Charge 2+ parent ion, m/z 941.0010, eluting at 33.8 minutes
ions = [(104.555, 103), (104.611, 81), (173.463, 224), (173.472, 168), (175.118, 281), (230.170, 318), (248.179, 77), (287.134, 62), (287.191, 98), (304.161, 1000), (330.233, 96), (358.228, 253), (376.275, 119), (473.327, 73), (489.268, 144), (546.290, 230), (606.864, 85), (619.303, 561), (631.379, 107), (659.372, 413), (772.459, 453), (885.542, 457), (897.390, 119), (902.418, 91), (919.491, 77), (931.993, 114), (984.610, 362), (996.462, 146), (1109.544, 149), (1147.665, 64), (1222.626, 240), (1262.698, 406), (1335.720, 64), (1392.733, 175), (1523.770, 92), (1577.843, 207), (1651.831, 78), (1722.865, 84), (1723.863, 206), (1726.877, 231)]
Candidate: (+229.16)-GAMGILLVYDVTDER
ID confidence: secure, 99%
Modified residues: a TMT 6/10/11-plex tag on the N-terminus | Molecular formula: C80[13C]4H138N19[15N]O26S | Monoisotopic mass: 1879.9916 Da | Mass error: -2.2 ppm | Backbone bonds with an ion: 12 of 14 | Source protein: GTP-binding protein (CTHT_0032610, G0S584) | Location: 83-97 | Order not fixed by the main ion series: V11-D13
Fragment annotation:
- y(1) +R, 175.12
- y(2) +E, 304.16
- y(5) +VTD, 619.30
- y(7) +YD, 897.39
- y(8) +V, 996.46
- y(9) +L, 1109.54
- y(10) +L, 1222.63
- y(11) +I, 1335.72
- y(12) +G, 1392.73
- y(13) +M, 1523.77
- b(1) +(+229.16)-G, 287.19
- b(2) +A, 358.23
- b(3) +M, 489.27
- b(4) +G, 546.29
- b(5) +I, 659.37
- b(6) +L, 772.46
- b(7) +L, 885.54
- b(8) +V, 984.61
- b(9) +Y, 1147.67
- b(10) +D, 1262.70
- b(13) +VTD, 1577.84
- y(2)-NH3, 287.13
- a(2), 330.23
- a(5), 631.38
- parent-H2O++, 931.99
- cleaved tag, 230.17

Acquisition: Sample origin: Thermochaetoides thermophila. Experimental condition: strain: CGMCC 3.17990; material: mycelium; medium: CCM medium; time: 3 days growth; temperature: 30, 50 and 55 °C mixed in one TMT set; fraction: 1. enzyme=trypsin. Spectra were recorded on Q Exactive Plus using HCD fragmentation.